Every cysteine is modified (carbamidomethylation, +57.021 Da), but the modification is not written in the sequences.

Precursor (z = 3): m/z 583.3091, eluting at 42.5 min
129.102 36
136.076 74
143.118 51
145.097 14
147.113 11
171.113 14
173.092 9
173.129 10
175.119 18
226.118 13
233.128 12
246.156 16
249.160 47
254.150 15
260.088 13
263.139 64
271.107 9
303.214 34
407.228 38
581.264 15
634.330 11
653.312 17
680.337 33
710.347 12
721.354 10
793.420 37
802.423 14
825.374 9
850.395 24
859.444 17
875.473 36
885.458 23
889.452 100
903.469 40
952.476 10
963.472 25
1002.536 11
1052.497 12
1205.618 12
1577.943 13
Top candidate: GLTATVNKLEEGQPYK, 0.90
Mods: none
Error: -5.6 ppm
Explained intensity: 32%
Peak assignments: 147.113: y1, 407.228: y3, 721.354: y6, 850.395: y7, 963.472: y8, 1205.618: y10, 171.113: b2, 129.102: y1-H2O, 254.150: b3-H2O, 143.118: a2, 136.076: imm(Y)
Another precursor seems to contribute: YLSNRPATPF, charge 2, m/z 583.30; its peaks: 263.139: y2, 634.330: b5, 802.423: b7, 889.452: y8, 903.469: b8, 1002.536: y9

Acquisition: Organism(s): Schistosoma mansoni. Sample details: material: esophageal fragment; time: adult, 45 days after mouse infection. The proteins had been digested by trypsin.